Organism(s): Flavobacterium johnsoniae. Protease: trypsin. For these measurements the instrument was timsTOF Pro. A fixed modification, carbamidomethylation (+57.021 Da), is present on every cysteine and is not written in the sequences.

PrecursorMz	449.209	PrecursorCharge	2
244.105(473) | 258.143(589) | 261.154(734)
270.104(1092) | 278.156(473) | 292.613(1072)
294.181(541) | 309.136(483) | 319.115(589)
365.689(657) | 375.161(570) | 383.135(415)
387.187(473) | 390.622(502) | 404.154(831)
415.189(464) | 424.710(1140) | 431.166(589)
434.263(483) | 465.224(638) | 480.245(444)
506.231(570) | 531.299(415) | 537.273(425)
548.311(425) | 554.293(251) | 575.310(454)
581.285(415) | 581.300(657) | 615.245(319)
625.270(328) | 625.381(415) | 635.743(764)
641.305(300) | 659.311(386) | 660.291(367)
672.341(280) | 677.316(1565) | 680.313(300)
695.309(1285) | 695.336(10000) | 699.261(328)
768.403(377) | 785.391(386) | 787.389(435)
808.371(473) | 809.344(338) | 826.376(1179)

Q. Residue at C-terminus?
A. Lysine (K).

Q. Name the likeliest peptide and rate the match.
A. AMNTGFEK
Reliability: 0.99

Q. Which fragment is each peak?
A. 258.143 y2-H2O, 480.245 y4, 581.300 y5, 677.316 y6-H2O, 695.336 y6, 808.371 y7-H2O, 809.344 y7-NH3, 826.376 y7

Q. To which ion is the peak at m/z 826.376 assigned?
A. mz=826.376; ion=y7; description=the last 7 residues (MNTGFEK), charge 1+

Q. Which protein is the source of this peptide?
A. Chalcone isomerase-like (SAMN05444388_103442, A0A1M7D2B4), residues 101 to 108.